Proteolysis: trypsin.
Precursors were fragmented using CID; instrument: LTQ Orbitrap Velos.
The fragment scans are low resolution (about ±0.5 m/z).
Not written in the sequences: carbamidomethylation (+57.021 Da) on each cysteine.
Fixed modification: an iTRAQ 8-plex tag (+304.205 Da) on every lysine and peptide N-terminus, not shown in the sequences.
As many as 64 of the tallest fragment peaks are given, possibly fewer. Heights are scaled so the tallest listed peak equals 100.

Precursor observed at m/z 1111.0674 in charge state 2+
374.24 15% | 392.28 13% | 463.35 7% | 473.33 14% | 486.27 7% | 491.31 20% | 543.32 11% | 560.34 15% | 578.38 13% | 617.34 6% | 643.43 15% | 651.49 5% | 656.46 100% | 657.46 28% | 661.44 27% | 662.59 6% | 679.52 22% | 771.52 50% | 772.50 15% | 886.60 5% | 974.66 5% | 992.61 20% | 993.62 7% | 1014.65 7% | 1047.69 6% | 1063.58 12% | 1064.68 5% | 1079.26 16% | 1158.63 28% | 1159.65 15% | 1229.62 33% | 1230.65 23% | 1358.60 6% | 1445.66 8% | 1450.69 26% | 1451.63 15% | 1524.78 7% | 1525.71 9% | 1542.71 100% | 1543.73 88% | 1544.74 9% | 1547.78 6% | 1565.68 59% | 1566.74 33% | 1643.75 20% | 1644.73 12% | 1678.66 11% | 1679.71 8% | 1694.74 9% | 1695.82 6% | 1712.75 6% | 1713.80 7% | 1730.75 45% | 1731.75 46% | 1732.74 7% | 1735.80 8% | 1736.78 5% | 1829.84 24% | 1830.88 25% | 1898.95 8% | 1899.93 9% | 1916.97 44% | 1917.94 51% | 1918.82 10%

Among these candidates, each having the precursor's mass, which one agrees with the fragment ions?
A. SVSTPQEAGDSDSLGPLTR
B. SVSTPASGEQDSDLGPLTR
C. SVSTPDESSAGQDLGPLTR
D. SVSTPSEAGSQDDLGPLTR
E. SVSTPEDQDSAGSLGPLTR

D fits best.

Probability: 0.99
Annotated peaks:
| m/z | ion |
|---|---|
| 1542.71 | y15 |
| 656.46 | y6 |
| 1543.73 | y15+i |
| 1565.68 | b13 |
| 771.52 | y7 |
| 1731.75 | y17+i |
| 1730.75 | y17 |
| 1566.74 | b13+i |
| 1229.62 | y12 |
| 657.46 | y6+i |
| 1158.63 | y11 |
| 661.44 | b4-18 |
| 1450.69 | b12 |
| 1830.88 | y18+i |
| 1829.84 | y18 |
| 1230.65 | y12+i |
| 679.52 | b4 |
| 992.61 | b7 |
| 491.31 | b2 |
| 1643.75 | y16 |
| 1451.63 | b12+i |
| 772.50 | y7+i |
| 1159.65 | y11+i |
| 560.34 | b3-18 |
| 473.33 | b2-18 |
| 578.38 | b3 |
| 392.28 | b1 |
| 1063.58 | b8 |
| 1644.73 | y16+i |
| 1678.66 | b14 |
| 543.32 | y5 |
| 1525.71 | y15-17 |
| 1735.80 | b15 |
| 1445.66 | y14 |
| 1679.71 | b14+i |
| 486.27 | y4 |
| 1713.80 | y17-17 |
| 993.62 | b7+i |
| 1014.65 | y9 |
| 463.35 | a2 |
| 1524.78 | y15-18 |
| 662.59 | b4-18+i |
| 1547.78 | b13-18 |
| 1358.60 | y13 |
| 1712.75 | y17-18 |
| 651.49 | a4 |
| 1064.68 | b8+i |
| 974.66 | b7-18 |
| 886.60 | y8 |
| 1736.78 | b15+i |